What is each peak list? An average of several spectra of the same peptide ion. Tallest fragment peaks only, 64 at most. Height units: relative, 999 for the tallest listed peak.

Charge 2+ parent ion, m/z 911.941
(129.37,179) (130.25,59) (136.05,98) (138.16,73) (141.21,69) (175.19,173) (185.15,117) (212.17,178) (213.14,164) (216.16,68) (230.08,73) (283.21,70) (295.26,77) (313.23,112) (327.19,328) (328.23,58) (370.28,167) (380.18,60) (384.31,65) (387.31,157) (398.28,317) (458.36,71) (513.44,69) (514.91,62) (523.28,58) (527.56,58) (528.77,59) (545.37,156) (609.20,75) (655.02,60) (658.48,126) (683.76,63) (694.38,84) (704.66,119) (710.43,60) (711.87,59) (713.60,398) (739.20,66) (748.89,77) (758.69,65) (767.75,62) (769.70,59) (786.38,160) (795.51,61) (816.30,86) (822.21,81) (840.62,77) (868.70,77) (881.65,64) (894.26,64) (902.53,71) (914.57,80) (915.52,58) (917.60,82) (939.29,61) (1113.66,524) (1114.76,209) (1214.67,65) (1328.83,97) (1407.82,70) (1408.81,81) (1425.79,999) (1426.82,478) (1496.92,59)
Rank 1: DPNAPGGTPVMQLSAPDR, almost certain
Modifications: none; Formula: C76H123N23O27S; Calculated mass: 1821.8679 Da; Cleavages seen: 13 of 17
Labelled peaks: [(175.19, "y1"), (185.15, "a2"), (213.14, "b2"), (327.19, "b3"), (370.28, "a4 or y3-17"), (380.18, "b4-18"), (387.31, "y3"), (398.28, "b4"), (458.36, "y4"), (545.37, "y5"), (658.48, "y6"), (704.66, "y14-18(2+)"), (710.43, "b8"), (713.60, "y14(2+)"), (748.89, "y15(2+)"), (786.38, "y7"), (917.60, "y8"), (1113.66, "y10"), (1114.76, "y10 isotope"), (1214.67, "y11"), (1328.83, "y13"), (1407.82, "y14-18"), (1408.81, "y14-17 or a15"), (1425.79, "y14"), (1426.82, "y14 isotope"), (1496.92, "y15")]

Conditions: Derived from Zea mays. Fragmentation | HCD. Low-resolution MS/MS; allow 0.5 m/z on fragment masses.